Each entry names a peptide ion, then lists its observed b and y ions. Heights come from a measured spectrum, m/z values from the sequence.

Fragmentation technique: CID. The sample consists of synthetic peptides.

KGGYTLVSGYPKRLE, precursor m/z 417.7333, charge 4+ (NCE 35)
254.1317 30 b_5 2+
310.6738 70 b_6 2+
317.1749 50 y_8 3+
350.1977 470 y_9 3+
360.2080 170 b_7 2+
387.8924 140 y_10 3+
403.7240 40 b_8 2+
406.2085 50 b_4
431.7427 90 y_7 2+
432.2347 50 b_9 2+
475.2587 739 y_8 2+
475.9294 420 y_12 3+
507.2562 270 b_5
524.7929 999 y_9 2+
581.3350 90 y_10 2+
620.3402 270 b_6
719.4086 10 b_7

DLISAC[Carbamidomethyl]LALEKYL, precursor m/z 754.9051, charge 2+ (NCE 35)
229.1183 51 b_2
295.1652 303 y_2
342.2024 89 b_3
368.7156 38 y_6 2+
423.2602 291 y_3
425.2577 89 y_7 2+
429.2344 38 b_4
500.2715 38 b_5
505.2730 25 y_8 2+
540.7916 51 y_9 2+
552.3028 177 y_4
584.3076 51 y_10 2+
607.8261 354 b_11 2+
640.8496 190 y_11 2+
660.3021 89 b_6
665.3868 240 y_5
689.3578 784 b_12 2+
697.3916 177 y_12 2+
736.4240 999 y_6
773.3862 76 b_7
844.4233 190 b_8
849.5081 51 y_7
957.5074 202 b_9
1009.5387 114 y_8
1080.5758 51 y_9
1086.5499 594 b_10
1167.6078 114 y_10
1214.6449 645 b_11
1280.6919 51 y_11
1377.7083 51 b_12

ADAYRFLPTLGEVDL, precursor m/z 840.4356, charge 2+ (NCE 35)
247.1288 20 y_2
346.1973 90 y_3
475.2399 30 y_4
532.2613 210 y_5
574.8086 60 b_10 2+
577.2729 210 b_5
603.3193 80 b_11 2+
645.3454 200 y_6
667.8406 789 b_12 2+
711.8850 10 y_12 2+
717.3748 889 b_13 2+
724.3413 569 b_6
746.3931 80 y_7
747.4036 50 y_13 2+
774.8883 749 b_14 2+
843.4458 70 y_8
934.4781 90 b_8
956.5299 140 y_9
1035.5258 290 b_9
1103.5983 80 y_10
1148.6099 999 b_10
1205.6313 120 b_11
1259.6995 40 y_11
1334.6740 400 b_12
1433.7423 90 b_13

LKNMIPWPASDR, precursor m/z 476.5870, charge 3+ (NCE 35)
175.1190 20 y_1
242.1863 10 b_2
273.1375 729 y_5 2+
300.6805 60 b_5 2+
349.2069 30 b_6 2+
366.1772 20 y_6 2+
377.1779 90 y_3
414.7036 939 y_7 2+
442.2466 649 b_7 2+
448.2150 160 y_4
487.2697 60 b_4
490.7729 70 b_8 2+
526.2915 40 b_9 2+
545.2678 999 y_5
593.7873 30 y_10 2+
600.3538 450 b_5
627.3210 20 b_11 2+
657.8348 20 y_11 2+
697.4066 40 b_6
731.3471 30 y_6
828.3999 110 y_7
883.4858 330 b_7

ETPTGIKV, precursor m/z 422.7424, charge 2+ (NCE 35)
231.0975 70 b_2
246.1812 999 y_2
307.6972 500 y_6 2+
359.2653 30 y_3
364.2029 10 b_7 2+
416.2867 120 y_4
517.3344 20 y_5
599.3035 30 b_6
614.3872 230 y_6
727.3985 20 b_7

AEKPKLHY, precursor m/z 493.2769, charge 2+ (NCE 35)
182.0812 50 y_1
201.0870 50 b_2
319.1401 110 y_2
329.1819 30 b_3
393.2371 749 y_6 2+
402.7400 669 b_7 2+
426.2347 40 b_4
432.2242 60 y_3
457.7584 70 y_7 2+
554.3297 30 b_5
560.3191 30 y_4
657.3719 999 y_5
667.4138 80 b_6
785.4669 150 y_6
804.4727 80 b_7

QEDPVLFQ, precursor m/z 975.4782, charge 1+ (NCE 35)
294.1448 20 y_2
373.1354 10 b_3
407.2289 40 y_3
506.2973 20 y_4
569.2566 80 b_5
603.3501 240 y_5
682.3406 410 b_6
718.3770 80 y_6
829.4091 999 b_7

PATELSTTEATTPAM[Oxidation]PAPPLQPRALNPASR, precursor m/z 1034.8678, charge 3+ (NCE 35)
399.1874 30 b_4
430.2408 10 y_4
491.2831 80 y_9 2+
512.2715 80 b_5
544.2838 10 y_5
555.3123 40 y_10 2+
599.3035 40 b_6
657.3679 20 y_6
660.3807 30 y_12 2+
700.3512 40 b_7
708.9072 549 y_13 2+
728.4050 20 y_7
744.4257 30 y_14 2+
792.9521 500 y_15 2+
801.3989 30 b_8
866.4698 90 y_16 2+
884.5061 30 y_8
901.9883 40 y_17 2+
930.4415 120 b_9
950.5147 999 y_18 2+
1001.4786 529 b_10
1051.5624 200 y_20 2+
1087.0809 400 y_21 2+
1102.5262 70 b_11
1151.6023 300 y_22 2+
1202.1261 340 y_23 2+
1203.5740 210 b_12
1222.7015 30 y_11
1223.6178 20 b_24 2+
1252.6499 290 y_24 2+
1296.1659 529 y_25 2+
1300.6267 50 b_13
1319.7543 10 y_12
1337.1813 30 b_26 2+
1352.7080 200 y_26 2+
1371.6638 20 b_14
1385.7076 10 b_27 2+
1416.8070 60 y_13
1421.2262 20 b_28 2+
1464.7422 10 b_29 2+
1467.7531 60 y_28 2+
1503.2717 20 y_29 2+
1518.6992 40 b_15
1686.7891 50 b_17

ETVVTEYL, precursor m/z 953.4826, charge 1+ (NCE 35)
295.1652 40 y_2
330.1660 80 b_3
429.2344 90 b_4
525.2555 100 y_4
530.2820 80 b_5
624.3239 90 y_5
659.3246 490 b_6
723.3923 230 y_6
822.3880 999 b_7